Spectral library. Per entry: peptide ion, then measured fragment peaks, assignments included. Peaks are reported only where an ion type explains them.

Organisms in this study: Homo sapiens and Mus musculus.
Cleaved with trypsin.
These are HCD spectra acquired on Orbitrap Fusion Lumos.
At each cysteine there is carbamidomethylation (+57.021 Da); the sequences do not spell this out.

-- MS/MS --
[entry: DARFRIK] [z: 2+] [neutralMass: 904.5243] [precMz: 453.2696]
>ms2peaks
147.113(8) <y1>
159.076(4) <a2>
187.072(3) <b2>
260.197(2) <y2>
323.675(9) <b5(2+)>
343.173(2) <b3>
360.238(2) <y5(2+)>
380.217(2) <b6(2+)>
387.243(19) <y6-NH3(2+)>
395.757(100) <y6(2+)>
416.298(1) <y3>
444.265(10) <precursor-H2O(2+)>
444.756(47) <precursor-NH3(2+)>
545.356(1) <y4-H2O>
546.340(2) <y4-NH3>
563.367(7) <y4>
629.316(4) <b5-NH3>
702.441(3) <y5-NH3>
742.393(1) <b6-NH3>
Match probability: 99%

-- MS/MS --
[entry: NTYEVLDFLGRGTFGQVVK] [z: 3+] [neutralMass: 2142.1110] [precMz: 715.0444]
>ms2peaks
147.113(12) <y1>
188.103(33) <a2>
198.087(8) <b2-H2O>
199.071(3) <b2-NH3>
201.124(5) <internal EV-CO>
216.098(28) <b2>
229.118(5) <internal EV>
237.124(16) <internal TY-CO>
246.182(14) <y2>
247.107(4) <internal TY-H2O>
265.119(12) <internal TY>
293.114(13) <internal YE>
333.156(6) <internal FGQ>
345.250(5) <y3>
361.151(12) <b3-H2O>
362.134(3) <b3-NH3>
379.162(6) <b3>
392.182(5) <internal YEV>
490.196(3) <b4-H2O>
491.179(7) <b4-NH3>
508.204(7) <b4>
524.800(5) <y10(2+)>
530.330(3) <y5>
581.342(3) <y11(2+)>
607.273(3) <b5>
654.876(20) <y12(2+)>
709.041(7) <precursor-H2O(3+)>
709.371(12) <precursor-NH3(3+)>
712.389(19) <y13(2+)>
712.891(21) <y13(2+) isotope>
768.931(40) <y14(2+)>
818.465(40) <y15(2+)>
818.966(50) <y15(2+) isotope>
835.466(4) <y8>
873.980(7) <y16-H2O(2+)>
874.480(11) <y16-NH3(2+)>
882.986(51) <y16(2+)>
883.487(75) <y16(2+) isotope>
956.007(3) <y17-NH3(2+)>
964.517(64) <y17(2+)>
965.019(100) <y17(2+) isotope>
1015.042(3) <y18(2+)>
1031.565(3) <y10-NH3>
1161.682(2) <y11>
1308.737(3) <y12>
1423.762(4) <y13>
Match probability: 99%

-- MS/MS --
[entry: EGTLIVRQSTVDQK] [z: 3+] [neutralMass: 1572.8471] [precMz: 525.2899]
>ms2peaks
147.113(7) <y1>
159.077(1) <a2>
169.061(6) <b2-H2O>
187.071(3) <b2>
187.144(7) <internal TL-CO>
215.139(2) <internal TL>
244.093(2) <internal DQ>
256.177(2) <internal VR>
257.161(13) <y2-H2O>
258.145(25) <y2-NH3>
270.109(7) <b3-H2O>
275.172(26) <y2>
288.120(4) <b3>
369.262(3) <internal IVR>
373.173(1) <y3-NH3>
383.193(22) <b4-H2O>
384.236(2) <internal VRQ>
390.199(7) <y3>
471.268(2) <internal VRQS>
472.745(2) <y8-NH3(2+)>
481.258(20) <y8(2+)>
489.268(6) <y4>
496.278(7) <b5-H2O>
497.321(1) <internal IVRQ>
521.787(5) <y9-H2O(2+)>
522.280(10) <y9-NH3(2+)>
530.792(100) <y9(2+)>
578.329(4) <y10-H2O(2+)>
578.822(8) <y10-NH3(2+)>
587.334(85) <y10(2+)>
590.315(7) <y5>
635.364(2) <y11-NH3(2+)>
643.876(24) <y11(2+)>
677.347(6) <y6>
685.399(2) <y12-H2O(2+)>
694.400(10) <y12(2+)>
713.905(1) <y13-H2O(2+)>
714.414(1) <y13-H2O(2+) isotope>
722.911(8) <y13(2+)>
751.448(3) <b7-H2O>
788.381(2) <y7-NH3>
805.404(3) <y7>
879.505(2) <b8-H2O>
Match probability: 99%

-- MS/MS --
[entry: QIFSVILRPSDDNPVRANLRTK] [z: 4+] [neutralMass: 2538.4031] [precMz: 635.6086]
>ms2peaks
147.113(1) <y1>
169.134(1) <internal PV-CO>
197.129(9) <internal PV>
207.113(4) <internal FS-CO>
214.155(14) <a2>
217.097(2) <internal FS-H2O>
224.140(5) <b2-H2O>
225.124(1) <b2-NH3>
235.108(2) <internal FS>
242.150(5) <b2>
371.208(1) <b3-H2O>
372.192(3) <b3-NH3>
459.224(3) <b4-NH3>
470.292(1) <b8-H2O(2+)>
527.828(1) <b9(2+)>
558.288(1) <b5-NH3>
575.314(1) <b5>
576.336(1) <y10-NH3(2+)>
580.316(4) <y15(3+)>
584.849(13) <y10(2+)>
618.010(12) <y16(3+)>
619.846(1) <b11-H2O(2+)>
631.106(58) <precursor-H2O(4+)>
631.356(100) <precursor-NH3(4+)>
631.606(59) <precursor-NH3(4+) isotope>
642.363(7) <y11(2+)>
655.704(31) <y17(3+)>
677.362(3) <b12-H2O(2+)>
688.727(19) <y18(3+)>
717.738(34) <y19(3+)>
766.761(53) <y20(3+)>
791.918(7) <b14(2+)>
804.454(4) <y21(3+)>
Match probability: 99%